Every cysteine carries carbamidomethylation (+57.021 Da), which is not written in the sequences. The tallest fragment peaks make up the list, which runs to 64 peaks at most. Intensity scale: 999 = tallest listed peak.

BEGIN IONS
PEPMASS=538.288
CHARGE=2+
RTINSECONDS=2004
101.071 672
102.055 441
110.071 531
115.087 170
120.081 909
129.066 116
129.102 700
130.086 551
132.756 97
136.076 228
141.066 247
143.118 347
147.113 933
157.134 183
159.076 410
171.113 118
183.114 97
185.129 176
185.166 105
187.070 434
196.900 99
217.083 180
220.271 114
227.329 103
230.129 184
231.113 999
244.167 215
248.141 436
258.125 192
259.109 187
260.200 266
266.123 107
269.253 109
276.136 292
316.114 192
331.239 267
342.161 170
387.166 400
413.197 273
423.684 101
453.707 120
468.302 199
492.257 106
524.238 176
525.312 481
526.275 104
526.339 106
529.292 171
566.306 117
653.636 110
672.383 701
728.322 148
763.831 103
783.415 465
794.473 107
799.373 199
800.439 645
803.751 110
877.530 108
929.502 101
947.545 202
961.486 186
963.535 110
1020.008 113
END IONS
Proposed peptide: QFQFGHALK
Reliability: 99%
Competing matches: n/a
PTMs: none
Chemical formula: C51H74N14O12
Calculated monoisotopic mass: 1074.5611 Da
Bond coverage: 7 of 8
Protein match: Alkyldihydroxyacetonephosphate synthase, peroxisomal (AGPS, O00116)
Location: 425-433
Order not shown by the fragments: Q1-F2
Ion assignments:
mz,ion
147.113,y1
260.200,y2
331.239,y3
468.302,y4
525.312,y5
672.383,y6
800.439,y7
276.136,b2
129.102,y1-H2O
130.086,y1-NH3
783.415,y7-NH3
258.125,b2-H2O
259.109,b2-NH3
387.166,b3-NH3
728.322,b6-NH3
101.071,a1
248.141,a2
529.292,parent-H2O^2+
157.134,internal-AL-CO
185.129,internal-AL
266.123,internal-GHA
413.197,internal-FGHA
110.071,H immonium
120.081,F immonium

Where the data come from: The sample was sourced from Homo sapiens. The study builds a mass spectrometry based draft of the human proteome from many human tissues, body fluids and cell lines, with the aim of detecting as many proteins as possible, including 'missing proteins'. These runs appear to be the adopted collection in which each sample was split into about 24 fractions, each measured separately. The sample was digested using trypsin. The method of fragmentation was HCD.